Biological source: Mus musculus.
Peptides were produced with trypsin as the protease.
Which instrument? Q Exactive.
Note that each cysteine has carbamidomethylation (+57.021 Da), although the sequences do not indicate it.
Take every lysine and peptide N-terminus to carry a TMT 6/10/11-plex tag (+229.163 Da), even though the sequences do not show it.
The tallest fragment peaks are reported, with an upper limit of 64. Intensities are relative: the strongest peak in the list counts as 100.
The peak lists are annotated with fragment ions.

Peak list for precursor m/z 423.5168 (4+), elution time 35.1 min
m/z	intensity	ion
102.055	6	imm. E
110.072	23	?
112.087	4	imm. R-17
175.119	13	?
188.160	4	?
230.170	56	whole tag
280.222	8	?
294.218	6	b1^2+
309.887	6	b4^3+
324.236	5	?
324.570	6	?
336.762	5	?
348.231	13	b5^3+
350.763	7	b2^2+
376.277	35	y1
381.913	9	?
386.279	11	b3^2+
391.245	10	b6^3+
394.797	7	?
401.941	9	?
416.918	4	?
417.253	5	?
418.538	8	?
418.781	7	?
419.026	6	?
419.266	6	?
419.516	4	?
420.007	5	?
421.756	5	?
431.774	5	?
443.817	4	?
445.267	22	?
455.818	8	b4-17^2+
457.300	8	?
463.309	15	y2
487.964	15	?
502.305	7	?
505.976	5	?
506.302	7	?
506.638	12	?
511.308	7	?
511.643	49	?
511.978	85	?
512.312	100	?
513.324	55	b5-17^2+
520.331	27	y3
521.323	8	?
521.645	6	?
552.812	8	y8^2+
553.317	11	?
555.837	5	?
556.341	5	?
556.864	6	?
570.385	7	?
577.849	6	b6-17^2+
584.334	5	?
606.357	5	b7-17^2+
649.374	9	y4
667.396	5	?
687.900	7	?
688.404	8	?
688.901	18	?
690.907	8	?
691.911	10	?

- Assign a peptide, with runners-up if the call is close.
  1) KIARDEGSK | confident

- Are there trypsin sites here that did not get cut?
  Number missed: 2, directly after K1 and R4.

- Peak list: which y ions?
  y1, y2, y3, y4 and y8.

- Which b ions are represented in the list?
  b1, b2, b3, b4, b5 and b6.